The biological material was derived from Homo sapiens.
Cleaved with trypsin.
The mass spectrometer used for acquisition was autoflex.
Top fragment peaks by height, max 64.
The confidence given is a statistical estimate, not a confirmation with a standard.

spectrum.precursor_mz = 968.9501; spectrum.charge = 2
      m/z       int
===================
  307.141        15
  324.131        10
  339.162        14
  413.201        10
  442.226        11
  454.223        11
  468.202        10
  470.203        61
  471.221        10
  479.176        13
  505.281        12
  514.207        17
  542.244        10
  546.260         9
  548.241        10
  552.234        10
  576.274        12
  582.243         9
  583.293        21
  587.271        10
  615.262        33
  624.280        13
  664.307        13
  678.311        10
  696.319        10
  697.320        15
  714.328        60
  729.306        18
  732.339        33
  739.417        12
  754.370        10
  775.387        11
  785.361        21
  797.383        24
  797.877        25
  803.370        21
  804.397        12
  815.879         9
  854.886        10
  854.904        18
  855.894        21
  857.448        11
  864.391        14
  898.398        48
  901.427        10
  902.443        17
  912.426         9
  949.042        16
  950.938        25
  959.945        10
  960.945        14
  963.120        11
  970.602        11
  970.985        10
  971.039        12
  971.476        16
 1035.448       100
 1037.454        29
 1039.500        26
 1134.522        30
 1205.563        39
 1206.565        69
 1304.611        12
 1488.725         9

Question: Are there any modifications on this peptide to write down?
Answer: Yep: deamidation on N1 and carbamidomethylation on C16.

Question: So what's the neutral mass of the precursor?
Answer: The m/z less the proton mass (1.00728), all multiplied by 2, is 1935.886 Da.

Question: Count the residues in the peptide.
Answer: 17 residues long.

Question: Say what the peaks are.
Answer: 307.141 [y2 +C(cam)K]; 470.203 [y3 +Y]; 583.293 [y4 +I]; 898.398 [y7 +GEE]; 1035.448 [y8 +H]; 1134.522 [y9 +V]; 1205.563 [y10 +A]; 1304.611 [y11 +V]; 797.383 [y14^2 +STT]; 854.904 [y15^2 +D]; 732.339 [b7]; 803.370 [b8 +A]; 902.443 [b9 +V]; 1039.500 [b10 +H]; 815.879 [b15^2]; 1488.725 [y13-H2O]; 514.207 [b5-H2O]; 615.262 [b6-H2O]; 714.328 [b7-H2O]; 785.361 [b8-H2O]; 959.945 [precursor-H2O^2]; 324.131 [int. HGE]; 797.877 [y14^2+i]

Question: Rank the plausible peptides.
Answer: N(deam)LDSTTVAVHGEEIYC(cam)K, probability 99%